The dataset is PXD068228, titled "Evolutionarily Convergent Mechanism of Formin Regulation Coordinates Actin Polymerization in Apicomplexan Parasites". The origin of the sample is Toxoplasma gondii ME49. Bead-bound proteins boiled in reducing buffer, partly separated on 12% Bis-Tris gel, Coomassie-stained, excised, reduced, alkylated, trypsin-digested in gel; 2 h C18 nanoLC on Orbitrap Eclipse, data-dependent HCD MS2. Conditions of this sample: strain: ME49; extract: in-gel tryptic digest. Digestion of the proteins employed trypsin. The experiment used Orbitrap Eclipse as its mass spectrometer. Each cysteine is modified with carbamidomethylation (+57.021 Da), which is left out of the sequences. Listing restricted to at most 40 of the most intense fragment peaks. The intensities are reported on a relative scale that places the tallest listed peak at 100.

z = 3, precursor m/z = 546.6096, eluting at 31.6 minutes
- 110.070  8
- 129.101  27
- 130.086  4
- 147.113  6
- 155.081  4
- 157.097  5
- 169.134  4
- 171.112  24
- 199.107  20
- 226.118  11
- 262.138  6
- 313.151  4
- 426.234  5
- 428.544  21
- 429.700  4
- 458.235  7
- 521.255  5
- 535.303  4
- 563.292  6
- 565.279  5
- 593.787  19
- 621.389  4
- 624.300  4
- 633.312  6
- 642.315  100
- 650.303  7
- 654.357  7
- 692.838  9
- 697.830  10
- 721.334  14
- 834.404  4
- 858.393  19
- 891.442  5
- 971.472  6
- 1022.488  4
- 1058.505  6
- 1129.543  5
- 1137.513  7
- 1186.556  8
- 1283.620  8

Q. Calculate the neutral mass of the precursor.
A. The neutral mass is 1636.807 Da, from (m/z − 1.00728) × 3.

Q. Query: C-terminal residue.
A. K (lysine).

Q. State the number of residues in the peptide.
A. A total of 17 residues.

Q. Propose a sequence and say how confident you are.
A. {"GVPTPGASLHAEASTDK": "confident, 99%"}

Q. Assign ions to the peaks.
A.
* 110.070 = H immonium
* 129.101 = a2
* 130.086 = y1-NH3
* 147.113 = y1
* 155.081 = int(PG)
* 157.097 = b2
* 171.112 = int(PT-CO)
* 199.107 = int(PT)
* 226.118 = int(PGA)
* 262.138 = y2
* 313.151 = int(PGAS)
* 426.234 = int(PGASL)
* 429.700 = y8(2+)
* 521.255 = y5
* 563.292 = int(PGASLH)
* 565.279 = y11(2+)
* 593.787 = y12(2+)
* 633.312 = y13-H2O(2+)
* 642.315 = y13(2+)
* 650.303 = y6
* 692.838 = y14(2+)
* 721.334 = y7
* 858.393 = y8
* 971.472 = y9
* 1058.505 = y10
* 1129.543 = y11
* 1186.556 = y12
* 1283.620 = y13

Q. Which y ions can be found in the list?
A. y1, y2, y5, y6, y7, y8, y9, y10, y11, y12, y13 and y14.